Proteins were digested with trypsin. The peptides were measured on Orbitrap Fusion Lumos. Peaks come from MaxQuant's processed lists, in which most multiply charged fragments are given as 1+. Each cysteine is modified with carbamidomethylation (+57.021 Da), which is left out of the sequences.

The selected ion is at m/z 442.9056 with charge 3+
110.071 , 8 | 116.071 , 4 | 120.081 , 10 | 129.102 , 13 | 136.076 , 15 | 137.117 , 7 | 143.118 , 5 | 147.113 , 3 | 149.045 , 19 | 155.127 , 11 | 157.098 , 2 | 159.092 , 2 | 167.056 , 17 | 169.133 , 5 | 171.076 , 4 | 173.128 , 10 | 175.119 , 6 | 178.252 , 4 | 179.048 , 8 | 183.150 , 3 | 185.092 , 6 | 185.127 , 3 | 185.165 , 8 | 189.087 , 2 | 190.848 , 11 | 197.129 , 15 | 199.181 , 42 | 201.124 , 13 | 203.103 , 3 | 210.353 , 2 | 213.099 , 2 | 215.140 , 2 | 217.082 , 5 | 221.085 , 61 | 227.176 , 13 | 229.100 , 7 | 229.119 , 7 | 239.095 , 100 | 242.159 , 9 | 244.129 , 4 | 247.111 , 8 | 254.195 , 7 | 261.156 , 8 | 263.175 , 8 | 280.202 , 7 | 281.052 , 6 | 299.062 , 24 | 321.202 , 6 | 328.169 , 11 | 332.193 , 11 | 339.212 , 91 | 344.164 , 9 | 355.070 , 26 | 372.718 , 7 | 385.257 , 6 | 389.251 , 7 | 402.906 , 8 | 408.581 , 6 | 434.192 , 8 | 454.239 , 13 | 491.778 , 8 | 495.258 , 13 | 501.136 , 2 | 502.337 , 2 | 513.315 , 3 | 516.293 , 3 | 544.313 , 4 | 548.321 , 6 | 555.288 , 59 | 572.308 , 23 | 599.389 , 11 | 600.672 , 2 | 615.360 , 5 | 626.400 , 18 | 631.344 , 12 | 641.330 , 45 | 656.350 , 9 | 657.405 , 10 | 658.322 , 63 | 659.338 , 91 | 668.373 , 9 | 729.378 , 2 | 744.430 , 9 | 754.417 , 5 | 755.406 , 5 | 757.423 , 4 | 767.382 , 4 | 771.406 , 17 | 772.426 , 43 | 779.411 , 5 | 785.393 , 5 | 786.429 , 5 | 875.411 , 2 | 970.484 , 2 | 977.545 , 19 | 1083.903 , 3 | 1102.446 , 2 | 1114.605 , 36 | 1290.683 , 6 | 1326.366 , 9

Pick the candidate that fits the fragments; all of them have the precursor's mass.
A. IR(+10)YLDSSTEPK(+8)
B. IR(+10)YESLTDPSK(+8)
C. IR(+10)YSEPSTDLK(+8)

Answer: B
How many b and y ions match? 2 for A, 11 for B and 4 for C.

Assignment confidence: 99%
Matched peaks: 136.08 -> immonium Y | 137.12 -> y1-H2O | 155.13 -> y1 | 242.16 -> y2 | 263.18 -> b2-NH3 | 280.20 -> b2 | 321.20 -> y3-H2O | 339.21 -> y3 | 454.24 -> y4 | 544.31 -> a4 | 555.29 -> y5 | 572.31 -> b4 | 631.34 -> a5 | 641.33 -> b5-H2O | 659.34 -> b5 | 668.37 -> y6 | 744.43 -> a6 | 754.42 -> b6-H2O | 755.41 -> y7 | 772.43 -> b6 | 970.48 -> b8-H2O